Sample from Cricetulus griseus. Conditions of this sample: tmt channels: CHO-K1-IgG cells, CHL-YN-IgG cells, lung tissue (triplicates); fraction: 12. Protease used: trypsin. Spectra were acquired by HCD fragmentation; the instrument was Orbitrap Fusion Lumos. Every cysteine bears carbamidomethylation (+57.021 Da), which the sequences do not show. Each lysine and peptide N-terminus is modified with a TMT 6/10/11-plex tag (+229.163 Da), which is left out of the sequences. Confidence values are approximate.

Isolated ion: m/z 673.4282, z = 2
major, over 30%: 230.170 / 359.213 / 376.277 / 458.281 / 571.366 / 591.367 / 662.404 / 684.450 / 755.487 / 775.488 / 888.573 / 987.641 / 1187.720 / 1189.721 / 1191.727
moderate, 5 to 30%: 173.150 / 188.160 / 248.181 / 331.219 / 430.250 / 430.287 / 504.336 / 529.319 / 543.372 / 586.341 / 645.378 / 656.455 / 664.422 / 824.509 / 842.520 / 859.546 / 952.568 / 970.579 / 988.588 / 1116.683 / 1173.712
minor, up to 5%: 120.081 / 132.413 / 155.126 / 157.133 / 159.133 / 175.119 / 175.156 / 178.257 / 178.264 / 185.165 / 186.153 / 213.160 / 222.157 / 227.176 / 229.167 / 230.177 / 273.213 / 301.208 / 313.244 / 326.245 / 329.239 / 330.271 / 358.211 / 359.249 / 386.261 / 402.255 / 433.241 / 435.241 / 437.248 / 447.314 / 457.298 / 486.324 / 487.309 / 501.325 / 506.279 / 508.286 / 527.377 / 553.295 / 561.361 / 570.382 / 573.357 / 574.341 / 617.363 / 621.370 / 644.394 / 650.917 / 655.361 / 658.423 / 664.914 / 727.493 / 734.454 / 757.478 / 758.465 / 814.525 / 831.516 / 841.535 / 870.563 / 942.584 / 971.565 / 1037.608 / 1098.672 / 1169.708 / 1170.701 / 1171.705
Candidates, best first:
#1 EVLLASQK (0.99)
PTMs: only the fixed ones; Monoisotopic mass: 1344.8382 Da; Error: +2.7 ppm; Bonds covered: 7 of 7; Observed mass: 1344.842 Da; Stretches of unproven order: none
Annotated peaks:
185.165	internal VL-CO
213.160	internal VL
227.176	internal LL
230.170	whole tag
326.245	internal VLL
331.219	a1
359.213	b1
359.249	y1-NH3
376.277	y1
430.287	a2
458.281	b2
486.324	y2-H2O
487.309	y2-NH3
504.336	y2
543.372	a3
571.366	b3
573.357	y3-H2O
574.341	y3-NH3
591.367	y3
644.394	y4-H2O
645.378	y4-NH3
656.455	a4
662.404	y4
664.422	p-H2O²⁺
664.914	p-NH3²⁺
684.450	b4
727.493	a5
755.487	b5
757.478	y5-H2O
758.465	y5-NH3
775.488	y5
814.525	a6
824.509	b6-H2O
842.520	b6
870.563	y6-H2O
888.573	y6
942.584	a7
952.568	b7-H2O
970.579	b7
987.641	y7